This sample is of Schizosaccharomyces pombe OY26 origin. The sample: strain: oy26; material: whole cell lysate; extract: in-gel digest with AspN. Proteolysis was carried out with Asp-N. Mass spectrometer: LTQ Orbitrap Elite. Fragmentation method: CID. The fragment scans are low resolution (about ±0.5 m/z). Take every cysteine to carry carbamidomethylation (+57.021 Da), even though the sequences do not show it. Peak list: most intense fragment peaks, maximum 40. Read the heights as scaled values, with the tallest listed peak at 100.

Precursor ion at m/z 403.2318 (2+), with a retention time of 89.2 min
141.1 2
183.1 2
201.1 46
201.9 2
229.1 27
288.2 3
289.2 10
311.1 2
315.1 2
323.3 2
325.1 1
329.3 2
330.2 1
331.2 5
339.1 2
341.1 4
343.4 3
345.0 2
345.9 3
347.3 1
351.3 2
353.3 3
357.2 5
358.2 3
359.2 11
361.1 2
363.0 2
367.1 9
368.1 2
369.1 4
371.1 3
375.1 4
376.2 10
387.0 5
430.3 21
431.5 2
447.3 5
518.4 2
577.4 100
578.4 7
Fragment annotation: 288.2 y(2) +LR; 359.2 y(3) +A; 430.3 y(4) +A; 577.4 y(5) +F; 289.2 y(5)++; 345.9 y(6)++ +I; 229.1 b(2) +DI; 376.2 b(3) +F; 447.3 b(4) +A; 518.4 b(5) +A; 201.1 a(2); 431.5 y(4) iso1; 578.4 y(5) iso1
Rank 1: DIFAALR - 0.99
Modifications: none
Molecular formula: C37H60N10O10
Error: -0.4 ppm
Bonds covered: 5 of 6
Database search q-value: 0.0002
Measured neutral mass: 804.449 Da